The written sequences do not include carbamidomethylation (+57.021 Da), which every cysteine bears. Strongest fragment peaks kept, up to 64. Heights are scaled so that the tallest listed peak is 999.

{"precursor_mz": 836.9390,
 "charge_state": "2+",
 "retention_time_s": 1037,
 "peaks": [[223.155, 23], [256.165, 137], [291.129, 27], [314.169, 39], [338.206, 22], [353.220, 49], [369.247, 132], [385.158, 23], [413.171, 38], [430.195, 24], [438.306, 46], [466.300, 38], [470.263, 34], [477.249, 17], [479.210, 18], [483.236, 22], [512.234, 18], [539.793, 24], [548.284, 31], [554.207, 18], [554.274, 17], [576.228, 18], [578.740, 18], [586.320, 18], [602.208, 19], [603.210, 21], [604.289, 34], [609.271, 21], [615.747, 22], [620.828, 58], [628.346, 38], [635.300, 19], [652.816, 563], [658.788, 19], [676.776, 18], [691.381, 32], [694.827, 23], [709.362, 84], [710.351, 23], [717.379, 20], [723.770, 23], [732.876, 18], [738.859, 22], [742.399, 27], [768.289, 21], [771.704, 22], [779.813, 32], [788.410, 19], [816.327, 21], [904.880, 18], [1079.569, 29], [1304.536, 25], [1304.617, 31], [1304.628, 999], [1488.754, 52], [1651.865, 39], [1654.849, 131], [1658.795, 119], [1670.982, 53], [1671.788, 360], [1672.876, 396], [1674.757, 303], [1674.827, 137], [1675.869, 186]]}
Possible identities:
  ALALPPGM(+15.99)AVCTLSQK (probable)
Formula: C72H125N19O22S2
Monoisotopic mass: 1671.8688 Da
Precursor mass error: -3.2 ppm
Matched intensity: 50%
Bond coverage: 4 of 15
Taxon: Akkermansia muciniphila
Order not fixed by the main ion series: A1-L2, P6-K16
Peak labels:
b3 256.17
b4 369.25
a5 438.31
b5 466.30
y11 2+ 604.29
y12 2+ 652.82
y13 2+ 709.36
y12 1304.63
y14 1488.75
precursor 1672.88

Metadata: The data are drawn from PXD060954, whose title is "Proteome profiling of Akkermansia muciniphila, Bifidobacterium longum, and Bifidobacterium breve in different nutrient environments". Biological source: Akkermansia muciniphila ATCC BAA-835. Conditions of this sample: strain: ATCC BAA-835; treatment: monoculture; medium: BHI base medium; material: cell pellet; time: 24 h. The proteins had been digested by trypsin. Tandem mass spectra were obtained on timsTOF Pro.